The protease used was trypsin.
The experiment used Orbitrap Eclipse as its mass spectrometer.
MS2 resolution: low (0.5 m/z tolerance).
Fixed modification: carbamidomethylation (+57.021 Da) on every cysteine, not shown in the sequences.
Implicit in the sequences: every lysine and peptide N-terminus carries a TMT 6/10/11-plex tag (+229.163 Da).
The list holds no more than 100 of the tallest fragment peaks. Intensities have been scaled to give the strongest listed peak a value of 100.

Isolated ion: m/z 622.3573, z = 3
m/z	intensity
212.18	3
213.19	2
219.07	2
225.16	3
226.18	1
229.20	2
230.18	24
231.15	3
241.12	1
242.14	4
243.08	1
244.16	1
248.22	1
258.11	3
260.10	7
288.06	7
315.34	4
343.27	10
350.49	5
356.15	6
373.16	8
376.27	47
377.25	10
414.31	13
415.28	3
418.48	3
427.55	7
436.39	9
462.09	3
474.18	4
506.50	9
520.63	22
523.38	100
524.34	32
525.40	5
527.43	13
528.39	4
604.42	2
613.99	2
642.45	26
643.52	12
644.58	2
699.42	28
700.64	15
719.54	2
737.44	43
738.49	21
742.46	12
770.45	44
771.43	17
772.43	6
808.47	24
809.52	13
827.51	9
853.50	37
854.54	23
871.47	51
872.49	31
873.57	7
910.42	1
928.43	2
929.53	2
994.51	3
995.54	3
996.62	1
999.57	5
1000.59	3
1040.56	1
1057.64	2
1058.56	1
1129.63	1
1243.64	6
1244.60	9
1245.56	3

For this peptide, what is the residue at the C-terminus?
Residue: lysine (K).

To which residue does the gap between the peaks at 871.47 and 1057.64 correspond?
Gap 186.17: tryptophan (W), residue mass 186.08.

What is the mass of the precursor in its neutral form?
1864.050 Da = 3 × (m/z − 1.00728).

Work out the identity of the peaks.
- y1 +K, 376.27
- y2 +F, 523.38
- y4 +DV, 737.44
- y5 +A, 808.47
- y6 +W, 994.51
- b1 +L, 343.27
- b2 +A, 414.31
- b3 +L, 527.43
- b4 +D, 642.45
- b5 +G, 699.42
- b6 +A, 770.45
- b7 +T, 871.47
- b7++, 436.39
- b8 +W, 1057.64
- b10 +AD, 1243.64
- b7-H2O, 853.50
- a1, 315.34
- a6, 742.46
- y1 isotope, 377.25
- b2 isotope, 415.28
- y2 isotope, 524.34
- b3 isotope, 528.39
- b4 isotope, 643.52
- y4 isotope, 738.49
- b6 isotope, 771.43
- y5 isotope, 809.52
- b7-H2O isotope, 854.54
- b7 isotope, 872.49
- b8 isotope, 1058.56

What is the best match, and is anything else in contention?
LALDGATWADVFK (almost certain)